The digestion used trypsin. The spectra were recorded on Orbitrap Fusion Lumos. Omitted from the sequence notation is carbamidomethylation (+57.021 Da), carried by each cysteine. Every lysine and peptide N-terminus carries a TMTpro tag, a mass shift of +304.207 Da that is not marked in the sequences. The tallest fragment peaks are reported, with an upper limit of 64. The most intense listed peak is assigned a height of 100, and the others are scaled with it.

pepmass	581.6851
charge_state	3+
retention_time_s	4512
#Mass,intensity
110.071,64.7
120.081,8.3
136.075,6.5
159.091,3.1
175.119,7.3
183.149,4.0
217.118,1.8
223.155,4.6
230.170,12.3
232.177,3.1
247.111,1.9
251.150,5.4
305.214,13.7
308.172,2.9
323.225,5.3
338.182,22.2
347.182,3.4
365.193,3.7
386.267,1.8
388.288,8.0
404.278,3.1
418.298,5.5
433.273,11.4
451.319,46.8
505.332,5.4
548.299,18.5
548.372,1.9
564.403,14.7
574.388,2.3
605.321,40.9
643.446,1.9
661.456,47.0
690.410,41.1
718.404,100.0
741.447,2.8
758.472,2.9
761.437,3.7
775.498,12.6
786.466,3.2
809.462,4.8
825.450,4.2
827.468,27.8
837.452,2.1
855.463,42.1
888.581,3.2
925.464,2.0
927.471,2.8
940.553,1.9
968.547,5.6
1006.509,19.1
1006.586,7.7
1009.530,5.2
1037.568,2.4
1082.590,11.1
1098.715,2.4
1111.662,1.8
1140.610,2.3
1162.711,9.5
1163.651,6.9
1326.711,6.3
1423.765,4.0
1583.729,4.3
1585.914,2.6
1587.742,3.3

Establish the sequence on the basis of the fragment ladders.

Charge 3+ and m/z 581.6851 put the neutral mass of the precursor at 1742.033 Da.

y series | from C-terminus | start H2O + H+ (19.018):
y1 451.319: +432.301 = K(+304.21)
y2 564.403: +113.084 = L/I
y3 661.456: +97.053 = P
y4 775.498: +114.042 = N
y5 888.581: +113.083 = L/I
Spacing between the final y ion and MH+: 854.46 = unidentified residues

b fragments, read from the N-terminus, starting with one proton (1.007):
b1 433.273: +432.266 = Q with the terminal +304.21
b2 548.299: +115.026 = D
b3 605.321: +57.022 = G
b4 718.404: +113.083 = L/I
b5 855.463: +137.059 = H
b6 968.547: +113.084 = L/I
b7 1082.590: +114.043 = N
Interval from the last b ion to the full peptide (MH+ less H2O): 642.44 = unidentified residues

The spectrum matches QDGLHLNPLK, whose calculated mass is 1742.034 Da. The mass differences alone cannot distinguish L from I.

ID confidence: 99%
Assignments: y1 = 451.319, y2 = 564.403, y3 = 661.456, y4 = 775.498, y5 = 888.581, b1 = 433.273, b2 = 548.299, b3 = 605.321, b4 = 718.404, b5 = 855.463, b6 = 968.547, b7 = 1082.590, y3-H2O = 643.446, y4-NH3 = 758.472, b5-H2O = 837.452, a4 = 690.410, a5 = 827.468, a6 = 940.553, LH-CO internal = 223.155, LH internal = 251.150, GLH internal = 308.172, HLN internal = 365.193, immonium H = 110.071, whole tag = 305.214